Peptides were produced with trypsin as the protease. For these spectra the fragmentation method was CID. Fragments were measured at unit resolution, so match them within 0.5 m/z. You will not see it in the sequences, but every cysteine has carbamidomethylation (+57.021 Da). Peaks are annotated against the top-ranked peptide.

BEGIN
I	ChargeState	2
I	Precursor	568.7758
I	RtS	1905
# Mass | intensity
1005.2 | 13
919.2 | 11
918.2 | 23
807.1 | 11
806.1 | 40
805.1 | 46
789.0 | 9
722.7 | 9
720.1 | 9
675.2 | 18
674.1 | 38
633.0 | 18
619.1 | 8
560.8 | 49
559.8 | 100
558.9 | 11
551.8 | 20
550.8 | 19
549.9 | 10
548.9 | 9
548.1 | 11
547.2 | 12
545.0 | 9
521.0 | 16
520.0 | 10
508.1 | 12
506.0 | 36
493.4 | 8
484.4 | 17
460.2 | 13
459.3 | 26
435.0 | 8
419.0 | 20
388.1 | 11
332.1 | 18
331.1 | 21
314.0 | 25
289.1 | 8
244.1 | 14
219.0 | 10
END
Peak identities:
219.0 → b2
244.1 → y2
314.0 → b3-H2O or y3-NH3
331.1 → y3
388.1 → y4
435.0 → a4
559.8 → p-H2O²⁺
674.1 → y7
675.2 → y7 M+1
805.1 → y8
918.2 → y9
919.2 → y9 M+1
1005.2 → y10
Proposed peptide: MSIMNTAGSPK (confidence 99%)
Modified residues: none; Molecular formula: C46H81N13O16S2; Mass error: +0.4 ppm; Intensity explained: 43%; Observed mass: 1135.537 Da